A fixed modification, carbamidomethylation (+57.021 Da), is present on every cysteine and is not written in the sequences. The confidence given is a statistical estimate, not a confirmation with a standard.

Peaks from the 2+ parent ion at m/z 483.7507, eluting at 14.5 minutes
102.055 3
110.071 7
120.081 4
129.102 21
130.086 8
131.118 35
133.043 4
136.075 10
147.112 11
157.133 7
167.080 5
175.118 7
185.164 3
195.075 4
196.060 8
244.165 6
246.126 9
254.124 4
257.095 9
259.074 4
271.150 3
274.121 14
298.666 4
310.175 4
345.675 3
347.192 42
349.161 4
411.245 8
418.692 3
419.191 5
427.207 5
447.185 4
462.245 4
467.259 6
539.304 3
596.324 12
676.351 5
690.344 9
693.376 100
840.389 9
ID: LCPGGHLGR
P(correct): 99%
PTMs: only the fixed ones | Formula: C40H67N15O11S | Monoisotopic mass: 965.4865 Da | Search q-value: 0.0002 | Source protein: 60S ribosomal protein L4-like (LOC116300912, A0A6P8IGA8) | Location: 238-246 | Order not fixed by the main ion series: G5-G8
Peak annotations:
102.055 3 ?
110.071 7 H immonium
120.081 4 ?
129.102 21 ?
130.086 8 ?
131.118 35 ?
133.043 4 C(cam) immonium
136.075 10 ?
147.112 11 ?
157.133 7 ?
167.080 5 ?
175.118 7 y1+
185.164 3 ?
195.075 4 ?
196.060 8 ?
244.165 6 ?
246.126 9 a2+
254.124 4 ?
257.095 9 ?
259.074 4 ?
271.150 3 ?
274.121 14 b2+
298.666 4 y6++
310.175 4 ?
345.675 3 ?
347.192 42 y7++
349.161 4 internal PGGH
411.245 8 ?
418.692 3 y8-NH3++
419.191 5 ?
427.207 5 y8++
447.185 4 ?
462.245 4 internal PGGHL
467.259 6 ?
539.304 3 y5+
596.324 12 y6+
676.351 5 y7-NH3+
690.344 9 ?
693.376 100 y7+
840.389 9 ?

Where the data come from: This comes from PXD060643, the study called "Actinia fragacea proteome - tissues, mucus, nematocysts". Biological source: Actinia fragacea. Conditions of this sample: material: nematocysts; extract: SDT buffer protein extract, trypsin digest. Enzyme used for proteolysis: trypsin. The experiment used Q Exactive HF as its mass spectrometer.